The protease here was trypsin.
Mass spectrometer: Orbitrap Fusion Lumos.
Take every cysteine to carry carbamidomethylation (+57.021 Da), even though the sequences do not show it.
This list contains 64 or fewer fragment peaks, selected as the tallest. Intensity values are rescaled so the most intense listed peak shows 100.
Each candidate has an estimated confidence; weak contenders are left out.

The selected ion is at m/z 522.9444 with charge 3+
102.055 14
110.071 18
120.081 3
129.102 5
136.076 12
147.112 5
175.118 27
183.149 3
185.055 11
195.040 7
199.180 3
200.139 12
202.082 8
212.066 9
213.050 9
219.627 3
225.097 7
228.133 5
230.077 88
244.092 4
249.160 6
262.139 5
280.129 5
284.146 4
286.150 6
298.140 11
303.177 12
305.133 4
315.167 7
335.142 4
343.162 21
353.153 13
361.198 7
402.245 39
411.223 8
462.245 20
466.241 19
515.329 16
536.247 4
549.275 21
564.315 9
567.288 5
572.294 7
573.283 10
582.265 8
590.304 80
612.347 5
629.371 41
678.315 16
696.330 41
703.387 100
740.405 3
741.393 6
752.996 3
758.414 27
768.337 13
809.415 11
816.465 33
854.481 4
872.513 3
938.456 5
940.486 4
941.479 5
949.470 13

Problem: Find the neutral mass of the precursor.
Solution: Neutral mass = 3 × (m/z − 1.00728) = 1565.811 Da.

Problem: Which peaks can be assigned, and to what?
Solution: b6 696.330, y5 629.371, y3 402.245, y6 758.414, y1 175.118, b5-H2O 549.275, b4 466.241, H immonium 110.071, y4 515.329, b6-H2O 678.315, E immonium 102.055, b3 353.153, y2 303.177, b7 809.415, b2 225.097, y2-NH3 286.150, y6-NH3 741.393, b5 567.288, y5-NH3 612.347, b8 938.456, b5++ 284.146, b3-H2O 335.142, y6-H2O 740.405

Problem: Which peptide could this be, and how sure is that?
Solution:
- HSQITELENLVQR: 0.99